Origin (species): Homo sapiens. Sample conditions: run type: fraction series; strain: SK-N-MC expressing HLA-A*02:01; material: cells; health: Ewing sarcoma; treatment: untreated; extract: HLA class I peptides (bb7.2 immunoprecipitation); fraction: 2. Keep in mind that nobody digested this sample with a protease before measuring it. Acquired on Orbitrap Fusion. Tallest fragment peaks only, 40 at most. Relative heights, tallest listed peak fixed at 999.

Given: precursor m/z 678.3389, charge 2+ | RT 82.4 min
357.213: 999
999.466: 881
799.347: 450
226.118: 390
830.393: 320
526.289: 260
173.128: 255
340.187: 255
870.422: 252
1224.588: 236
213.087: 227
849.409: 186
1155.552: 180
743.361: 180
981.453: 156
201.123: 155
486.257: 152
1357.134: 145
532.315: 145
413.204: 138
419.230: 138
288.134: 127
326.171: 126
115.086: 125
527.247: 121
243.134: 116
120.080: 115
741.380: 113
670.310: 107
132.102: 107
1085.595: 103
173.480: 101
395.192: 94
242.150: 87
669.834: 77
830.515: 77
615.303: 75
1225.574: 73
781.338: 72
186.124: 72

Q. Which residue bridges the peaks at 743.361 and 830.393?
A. With a residue mass of 87.032, serine (S) matches the gap of 87.032.

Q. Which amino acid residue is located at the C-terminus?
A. The residue is leucine or isoleucine (L/I).

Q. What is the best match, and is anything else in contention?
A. SLPDLSQEEPQL
Assignment confidence: almost certain

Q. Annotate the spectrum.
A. 132.10 [y1], 357.21 [y3], 486.26 [y4], 615.30 [y5], 743.36 [y6], 830.39 [y7], 1155.55 [y10], 201.12 [b2], 413.20 [b4], 526.29 [b5], 741.38 [b7], 870.42 [b8], 999.47 [b9], 1224.59 [b11], 242.15 [y2-H2O], 243.13 [y2-NH3], 340.19 [y3-NH3], 395.19 [b4-H2O], 981.45 [b9-H2O], 173.13 [a2], 669.83 [prec-NH3++], 213.09 [internal-PD], 226.12 [internal-PQ], 326.17 [internal-LPD], 670.31 [internal-PDLSQE]